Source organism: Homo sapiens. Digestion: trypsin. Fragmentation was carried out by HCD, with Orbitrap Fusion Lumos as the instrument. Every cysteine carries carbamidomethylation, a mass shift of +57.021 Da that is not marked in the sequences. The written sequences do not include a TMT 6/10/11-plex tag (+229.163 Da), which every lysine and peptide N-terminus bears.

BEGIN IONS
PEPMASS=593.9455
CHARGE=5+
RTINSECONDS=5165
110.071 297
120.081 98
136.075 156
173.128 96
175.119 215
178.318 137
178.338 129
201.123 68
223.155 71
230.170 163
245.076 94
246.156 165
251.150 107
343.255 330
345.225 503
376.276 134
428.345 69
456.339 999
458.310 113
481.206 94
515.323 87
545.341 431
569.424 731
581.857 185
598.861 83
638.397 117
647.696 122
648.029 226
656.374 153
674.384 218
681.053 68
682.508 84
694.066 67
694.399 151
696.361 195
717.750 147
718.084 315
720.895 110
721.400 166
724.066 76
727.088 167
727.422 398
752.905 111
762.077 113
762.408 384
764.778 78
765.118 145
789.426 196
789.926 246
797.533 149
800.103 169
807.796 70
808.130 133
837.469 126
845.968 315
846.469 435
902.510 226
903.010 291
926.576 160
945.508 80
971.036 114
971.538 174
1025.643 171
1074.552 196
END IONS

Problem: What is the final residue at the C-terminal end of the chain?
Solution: Arginine (R)

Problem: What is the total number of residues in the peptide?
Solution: A total of 24 residues.

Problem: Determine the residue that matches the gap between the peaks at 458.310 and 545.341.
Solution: Spacing 87.031 -> serine (S), residue mass 87.032.

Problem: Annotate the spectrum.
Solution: 175.119 = y1, 246.156 = y2, 345.225 = y3, 458.310 = y4, 545.341 = y5, 674.384 = y6, 598.861 = y11++, 656.374 = y12++, 720.895 = y13++, 789.426 = y14++, 845.968 = y15++, 902.510 = y16++, 971.036 = y17++, 647.696 = y17+++, 762.077 = y20+++, 837.469 = y22+++, 343.255 = b1, 456.339 = b2, 569.424 = b3, 682.508 = b4, 797.533 = b5, 926.576 = b6, 1025.643 = b7, 581.857 = b8++, 638.397 = b9++, 694.066 = b16+++, 727.088 = b17+++, 764.778 = b18+++, 807.796 = b19+++, 428.345 = a2, 173.128 = int. SI-CO, 201.123 = int. SI, 223.155 = int. HL-CO, 245.076 = int. DE, 251.150 = int. HL, 481.206 = int. DEVH, 110.071 = H immonium, 230.170 = intact tag, 648.029 = y17+++ isotope, 694.399 = b16+++ isotope, 721.400 = y13++ isotope, 727.422 = b17+++ isotope, 765.118 = b18+++ isotope, 789.926 = y14++ isotope, 808.130 = b19+++ isotope, 846.469 = y15++ isotope, 903.010 = y16++ isotope, 971.538 = y17++ isotope

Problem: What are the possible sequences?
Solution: LLILDEVHLLHEDRGPVLESIVAR
Conf.: 99%
Competing matches: none close

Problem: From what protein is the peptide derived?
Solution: Activating signal cointegrator 1 complex subunit 3 (ASCC3, Q8N3C0), residues 607 to 630.

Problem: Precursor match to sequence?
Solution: That is an error of -1.8 ppm, since the calculated m/z is 593.9465.

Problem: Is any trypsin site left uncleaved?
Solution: 1, on the C-terminal side of R14.